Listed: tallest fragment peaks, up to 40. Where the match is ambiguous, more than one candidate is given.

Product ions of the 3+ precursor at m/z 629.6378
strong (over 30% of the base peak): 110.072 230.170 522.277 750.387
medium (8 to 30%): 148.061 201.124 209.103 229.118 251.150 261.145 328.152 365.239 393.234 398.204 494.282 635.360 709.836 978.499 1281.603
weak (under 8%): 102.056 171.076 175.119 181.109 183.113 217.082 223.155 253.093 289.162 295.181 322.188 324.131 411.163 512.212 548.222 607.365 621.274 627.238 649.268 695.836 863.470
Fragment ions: 148.06: y1 +E; 261.15: y2 +L; 398.20: y3 +H; 393.23: b1 +(tmt)-Y; 522.28: b2 +E; 635.36: b3 +I; 750.39: b4 +D; 863.47: b5 +L; 978.50: b6 +D; 1281.60: b9 +TSD; 709.84: b10++ +H; 365.24: a1; 494.28: a2; 607.37: a3; 181.11: internal HA-CO; 201.12: internal ID-CO; 209.10: internal HA; 217.08: internal DT; 223.16: internal HL-CO; 229.12: internal ID; 251.15: internal HL; 253.09: internal DH; 322.19: internal AHL; 324.13: internal DHA; 411.16: internal SDHA; 102.06: imm(E); 110.07: imm(H); 230.17: intact tag
Proposed peptide: (tmt)-YEIDLDTSDHAHLE
Chance of being right: 99%
Modifications: a TMT 6/10/11-plex tag on the N-terminus
Theoretical neutral mass: 1885.8897 Da
Error: +1.0 ppm
Explained intensity: 88%
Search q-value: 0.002
Protein match: ATP-dependent 6-phosphofructokinase, muscle type (Pfkm, P47857)
Location: 755-768
Taxon: Mus musculus
Neutral mass: 1885.892 Da
Peptide ends: one end was not made by the enzyme

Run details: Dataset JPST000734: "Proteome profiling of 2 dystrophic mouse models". The sample derives from Mus musculus. Cleaved with trypsin. Note that the data were acquired on Q Exactive with HCD fragmentation.